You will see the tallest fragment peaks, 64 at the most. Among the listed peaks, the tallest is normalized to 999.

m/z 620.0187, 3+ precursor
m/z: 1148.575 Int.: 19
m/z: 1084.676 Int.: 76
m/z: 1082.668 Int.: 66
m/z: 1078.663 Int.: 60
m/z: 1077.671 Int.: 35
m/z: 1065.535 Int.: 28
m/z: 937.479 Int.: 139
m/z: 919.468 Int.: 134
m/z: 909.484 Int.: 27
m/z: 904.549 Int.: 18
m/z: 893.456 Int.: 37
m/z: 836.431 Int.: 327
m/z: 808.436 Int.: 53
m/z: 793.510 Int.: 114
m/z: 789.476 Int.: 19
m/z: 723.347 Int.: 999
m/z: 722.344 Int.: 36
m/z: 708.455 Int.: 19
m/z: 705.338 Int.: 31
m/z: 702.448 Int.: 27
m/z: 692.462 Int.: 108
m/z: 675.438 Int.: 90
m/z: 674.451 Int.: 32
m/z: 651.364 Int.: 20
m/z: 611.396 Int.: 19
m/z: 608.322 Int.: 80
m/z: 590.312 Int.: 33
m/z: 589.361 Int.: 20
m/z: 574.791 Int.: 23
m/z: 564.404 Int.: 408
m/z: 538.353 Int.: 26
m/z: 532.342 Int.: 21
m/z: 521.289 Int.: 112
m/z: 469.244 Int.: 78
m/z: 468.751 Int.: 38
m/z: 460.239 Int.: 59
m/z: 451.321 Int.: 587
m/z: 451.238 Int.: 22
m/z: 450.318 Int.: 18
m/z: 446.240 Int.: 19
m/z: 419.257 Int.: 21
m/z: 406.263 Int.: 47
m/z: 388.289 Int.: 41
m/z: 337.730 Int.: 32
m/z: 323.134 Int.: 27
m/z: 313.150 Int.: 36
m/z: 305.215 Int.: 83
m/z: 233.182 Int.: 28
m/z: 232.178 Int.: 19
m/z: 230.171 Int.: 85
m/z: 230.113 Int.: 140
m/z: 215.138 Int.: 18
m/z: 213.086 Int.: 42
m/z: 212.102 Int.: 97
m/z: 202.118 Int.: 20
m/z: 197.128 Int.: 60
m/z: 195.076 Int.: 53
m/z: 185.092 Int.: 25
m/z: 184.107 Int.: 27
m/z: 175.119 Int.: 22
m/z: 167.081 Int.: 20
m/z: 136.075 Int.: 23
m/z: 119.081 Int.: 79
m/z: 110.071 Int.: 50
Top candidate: (tmtpro)-TDSDLTQTQLK(tmtpro)
Confidence in the match: 99%
Mods: a TMTpro tag on the N-terminus and a TMTpro tag on K11
Chemical formula: C67[13C]14H138N16[15N]4O28
From protein: Protein angel homolog 2 (ANGEL2, Q5VTE6)
Observed mass: 1857.034 Da
Identified fragments:
m/z: 1148.575 Int.: 19 <b8-18>
m/z: 1084.676 Int.: 76 <?>
m/z: 1082.668 Int.: 66 <?>
m/z: 1078.663 Int.: 60 <?>
m/z: 1077.671 Int.: 35 <?>
m/z: 1065.535 Int.: 28 <b7>
m/z: 937.479 Int.: 139 <b6>
m/z: 919.468 Int.: 134 <b6-18>
m/z: 909.484 Int.: 27 <a6>
m/z: 904.549 Int.: 18 <y5-17>
m/z: 893.456 Int.: 37 <?>
m/z: 836.431 Int.: 327 <b5>
m/z: 808.436 Int.: 53 <a5>
m/z: 793.510 Int.: 114 <y4>
m/z: 789.476 Int.: 19 <?>
m/z: 723.347 Int.: 999 <b4>
m/z: 722.344 Int.: 36 <?>
m/z: 708.455 Int.: 19 <?>
m/z: 705.338 Int.: 31 <b4-18>
m/z: 702.448 Int.: 27 <?>
m/z: 692.462 Int.: 108 <y3>
m/z: 675.438 Int.: 90 <y3-17>
m/z: 674.451 Int.: 32 <y3-18>
m/z: 651.364 Int.: 20 <?>
m/z: 611.396 Int.: 19 <?>
m/z: 608.322 Int.: 80 <b3>
m/z: 590.312 Int.: 33 <b3-18>
m/z: 589.361 Int.: 20 <?>
m/z: 574.791 Int.: 23 <?>
m/z: 564.404 Int.: 408 <y2>
m/z: 538.353 Int.: 26 <?>
m/z: 532.342 Int.: 21 <?>
m/z: 521.289 Int.: 112 <b2>
m/z: 469.244 Int.: 78 <?>
m/z: 468.751 Int.: 38 <?>
m/z: 460.239 Int.: 59 <?>
m/z: 451.321 Int.: 587 <y1>
m/z: 451.238 Int.: 22 <?>
m/z: 450.318 Int.: 18 <?>
m/z: 446.240 Int.: 19 <?>
m/z: 419.257 Int.: 21 <?>
m/z: 406.263 Int.: 47 <b1>
m/z: 388.289 Int.: 41 <?>
m/z: 337.730 Int.: 32 <?>
m/z: 323.134 Int.: 27 <?>
m/z: 313.150 Int.: 36 <?>
m/z: 305.215 Int.: 83 <intact tag>
m/z: 233.182 Int.: 28 <?>
m/z: 232.178 Int.: 19 <?>
m/z: 230.171 Int.: 85 <?>
m/z: 230.113 Int.: 140 <internal TQ>
m/z: 215.138 Int.: 18 <internal LT>
m/z: 213.086 Int.: 42 <?>
m/z: 212.102 Int.: 97 <internal TQ-18>
m/z: 202.118 Int.: 20 <internal TQ-28>
m/z: 197.128 Int.: 60 <internal LT-18>
m/z: 195.076 Int.: 53 <?>
m/z: 185.092 Int.: 25 <?>
m/z: 184.107 Int.: 27 <?>
m/z: 175.119 Int.: 22 <?>
m/z: 167.081 Int.: 20 <?>
m/z: 136.075 Int.: 23 <?>
m/z: 119.081 Int.: 79 <?>
m/z: 110.071 Int.: 50 <?>

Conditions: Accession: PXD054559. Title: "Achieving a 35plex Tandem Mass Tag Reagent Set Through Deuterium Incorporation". Biological source: Homo sapiens. Sample conditions: material: cells. Proteins were subjected to digestion with trypsin. Fragmentation used: HCD.